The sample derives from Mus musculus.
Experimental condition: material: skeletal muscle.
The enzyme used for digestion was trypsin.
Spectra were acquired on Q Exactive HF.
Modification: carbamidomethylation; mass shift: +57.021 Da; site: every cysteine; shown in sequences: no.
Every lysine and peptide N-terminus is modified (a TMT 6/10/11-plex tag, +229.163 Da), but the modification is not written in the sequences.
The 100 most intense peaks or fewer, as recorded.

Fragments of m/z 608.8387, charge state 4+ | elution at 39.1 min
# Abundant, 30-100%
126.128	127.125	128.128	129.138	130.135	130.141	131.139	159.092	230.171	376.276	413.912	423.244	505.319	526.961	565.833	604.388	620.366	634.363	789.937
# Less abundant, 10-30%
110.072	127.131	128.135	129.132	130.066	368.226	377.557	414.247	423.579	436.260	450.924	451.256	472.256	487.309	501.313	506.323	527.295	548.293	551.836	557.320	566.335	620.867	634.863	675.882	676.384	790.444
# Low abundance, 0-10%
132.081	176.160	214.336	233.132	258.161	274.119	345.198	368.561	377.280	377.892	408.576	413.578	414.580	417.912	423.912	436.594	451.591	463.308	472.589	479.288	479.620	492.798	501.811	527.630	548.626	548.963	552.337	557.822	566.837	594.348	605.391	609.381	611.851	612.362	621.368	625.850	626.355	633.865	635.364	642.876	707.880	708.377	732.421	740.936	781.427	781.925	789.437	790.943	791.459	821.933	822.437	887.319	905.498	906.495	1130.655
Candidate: RKEEEHM(ox)IDWVEK
How sure: 0.99
Chemical formula: C99[13C]12H177N24[15N]3O31S; Precursor error: +4.9 ppm; Backbone bonds with an ion: 9 of 12; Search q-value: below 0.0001; Protein match: ATP synthase peripheral stalk subunit b, mitochondrial (Atp5pb, Q9CQQ7); Residues: 209-221; Organism: Mus musculus; Measured neutral mass: 2431.326 Da; Residues whose order the peaks leave open: R1-E4
Assignments:
Imm-H 110.072
reporter 126.128
reporter 127.125
reporter 127.131
reporter 128.128
reporter 128.135
reporter 129.132
reporter 129.138
reporter 130.135
reporter 130.141
reporter 131.139
Imm-W 159.092
intact tag 230.171
y1 376.276
y1 iso1 377.280
b5+++ 377.557
b5+++ iso1 377.892
b6+++ 423.244
b6+++ iso1 423.579
b6+++ iso2 423.912
b7+++ 472.256
b7+++ iso1 472.589
y2-H2O 487.309
b4-NH3++ 492.798
b4++ 501.313
b4++ iso1 501.811
y2 505.319
y2 iso1 506.323
b9+++ 548.293
b9+++ iso1 548.626
b9+++ iso2 548.963
b5-NH3++ 557.320
b5-NH3++ iso1 557.822
b5++ 565.833
b5++ iso1 566.335
b5++ iso2 566.837
y3 604.388
y3 iso1 605.391
b6-NH3++ 625.850
b6-NH3++ iso1 626.355
b6++ 634.363
b6++ iso1 634.863
b6++ iso2 635.364
b7++ 707.880
b7++ iso1 708.377
b9++ 821.933
b9++ iso1 822.437
y5 905.498
y5 iso1 906.495
b5 1130.655